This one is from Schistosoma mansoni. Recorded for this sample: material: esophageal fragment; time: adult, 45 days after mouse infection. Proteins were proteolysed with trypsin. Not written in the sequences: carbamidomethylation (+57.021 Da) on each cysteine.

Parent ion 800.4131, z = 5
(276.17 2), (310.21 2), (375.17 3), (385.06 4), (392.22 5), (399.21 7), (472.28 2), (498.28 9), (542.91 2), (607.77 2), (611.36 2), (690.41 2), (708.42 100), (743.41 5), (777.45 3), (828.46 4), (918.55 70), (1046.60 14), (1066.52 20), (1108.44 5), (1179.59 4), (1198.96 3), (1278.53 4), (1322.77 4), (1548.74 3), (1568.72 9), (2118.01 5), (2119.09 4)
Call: RRPWPLIFGTGFGLGM[+15.9949]GISNCNNDFKQPLPLVSHR
Assignment confidence: tentative
Observed mass: 3997.029 Da
Assigned peaks: y3 = 399.21, y4 = 498.28, y5 = 611.36, y6 = 708.42, y8 = 918.55, y9 = 1046.60, b13++ = 743.41, b15++ = 828.46, y6-H2O = 690.41, internal-FK = 276.17, internal-PLV = 310.21, internal-GLGM[+15.9949] = 375.17